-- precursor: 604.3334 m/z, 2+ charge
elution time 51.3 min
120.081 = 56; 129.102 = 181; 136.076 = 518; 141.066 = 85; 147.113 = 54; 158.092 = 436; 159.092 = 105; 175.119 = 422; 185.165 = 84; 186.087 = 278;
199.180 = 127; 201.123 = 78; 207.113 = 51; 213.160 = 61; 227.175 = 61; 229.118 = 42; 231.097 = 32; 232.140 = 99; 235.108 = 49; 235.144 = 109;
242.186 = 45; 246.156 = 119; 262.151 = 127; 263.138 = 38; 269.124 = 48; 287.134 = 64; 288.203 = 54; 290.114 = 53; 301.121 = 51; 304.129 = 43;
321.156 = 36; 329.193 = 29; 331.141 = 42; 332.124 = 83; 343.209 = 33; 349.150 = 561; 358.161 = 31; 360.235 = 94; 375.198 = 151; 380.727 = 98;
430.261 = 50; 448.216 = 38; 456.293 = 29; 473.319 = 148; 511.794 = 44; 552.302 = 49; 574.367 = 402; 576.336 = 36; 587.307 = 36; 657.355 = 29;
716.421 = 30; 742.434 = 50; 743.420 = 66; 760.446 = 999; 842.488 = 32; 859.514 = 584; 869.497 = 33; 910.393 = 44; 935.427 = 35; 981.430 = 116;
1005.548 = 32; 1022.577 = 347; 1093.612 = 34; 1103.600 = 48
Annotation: 175.119 (y1 +R) | 232.140 (y2 +G) | 360.235 (y3 +K) | 473.319 (y4 +L) | 574.367 (y5 +T) | 760.446 (y6 +W) | 380.727 (y6^2+) | 859.514 (y7 +V) | 430.261 (y7^2+) | 1022.577 (y8 +Y) | 511.794 (y8^2+) | 1093.612 (y9 +A) | 186.087 (b2 +NA) | 349.150 (b3 +Y) | 448.216 (b4 +V) | 343.209 (y3-NH3) | 456.293 (y4-NH3) | 742.434 (y6-H2O) | 743.420 (y6-NH3) | 842.488 (y7-NH3) | 1005.548 (y8-NH3) | 331.141 (b3-H2O) | 332.124 (b3-NH3) | 158.092 (a2) | 321.156 (a3) | 207.113 (internal AY-CO) | 235.108 (internal AY) | 235.144 (internal YV-CO) | 242.186 (internal LK) | 263.138 (internal YV) | 136.076 (imm. Y) | 159.092 (imm. W)
Peptide matches:
  NAYVWTLKGR, 0.99
Calculated mass: 1206.6509 Da | Mass error: +1.1 ppm | Explained intensity: 74% | Protein: Actin-related protein 2/3 complex subunit 1B (ARPC1B, O15143) | Residues: 75-84 | Organism: Homo sapiens | Precursor neutral mass: 1206.652 Da

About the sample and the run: Source organism: Homo sapiens. Recorded for this sample: clinical group: histologically normal; time: adult; material: gallbladder; extract: basic reversed-phase peptide fractionation; method: basic reversed-phase fractionation, LTQ Orbitrap Elite; fraction: 18. The protease used was trypsin. Spectra were acquired by HCD fragmentation.